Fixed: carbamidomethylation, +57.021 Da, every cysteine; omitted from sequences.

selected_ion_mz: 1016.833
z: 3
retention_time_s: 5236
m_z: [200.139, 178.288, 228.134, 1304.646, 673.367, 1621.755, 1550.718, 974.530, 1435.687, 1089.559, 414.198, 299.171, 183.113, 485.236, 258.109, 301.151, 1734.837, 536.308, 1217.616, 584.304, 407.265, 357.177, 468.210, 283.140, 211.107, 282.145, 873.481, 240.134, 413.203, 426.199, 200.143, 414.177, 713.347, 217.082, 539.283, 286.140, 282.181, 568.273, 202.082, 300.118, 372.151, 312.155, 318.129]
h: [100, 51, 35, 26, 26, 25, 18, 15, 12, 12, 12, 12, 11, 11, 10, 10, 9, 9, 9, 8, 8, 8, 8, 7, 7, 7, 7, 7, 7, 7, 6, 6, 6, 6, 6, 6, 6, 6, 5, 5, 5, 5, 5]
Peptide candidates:
1. NIADAVNSVLTDTIADMSQDTSIHEFIK [high, 99%]
Formula: C130H210N34O48S | Calculated monoisotopic mass: 3047.4757 Da | Explained intensity: 79% | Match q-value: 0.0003 | Order not shown by the fragments: N1-I2, N7-T13, S22-I23, F26-K28
Peak labels: a2 = 200.139 | b2 = 228.134 | y11 = 1304.646 | y5 = 673.367 | y14 = 1621.755 | y13 = 1550.718 | y8 = 974.530 | y12 = 1435.687 | y9 = 1089.559 | b4 = 414.198 | b3 = 299.171 | b5 = 485.236 | internal-ADA = 258.109 | internal-VNS = 301.151 | y15 = 1734.837 | y4 = 536.308 | y10 = 1217.616 | b6 = 584.304 | y3 = 407.265 | internal-ADAV = 357.177 | b5-NH3 = 468.210 | internal-VNS-H2O = 283.140 | b2-NH3 = 211.107 | b3-NH3 = 282.145 | y7 = 873.481 | internal-HEF = 414.177 | internal-TD = 217.082 | internal-DAV = 286.140 | internal-NS = 202.082 | internal-TDT-H2O = 300.118 | internal-TDT = 318.129

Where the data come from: Sample: Escherichia coli. Recorded for this sample: run type: fraction series; strain: K12; material: affinity pull-down eluate from cell lysate; genotype: SPA-tagged nusG; treatment: anti-FLAG pull-down, bait NusG; extract: sulfo-SDA crosslinked tryptic peptides, peptide size exclusion fraction; fraction: SEC fraction 07. Digested with trypsin. Mass spectrometer used: Orbitrap Fusion Lumos.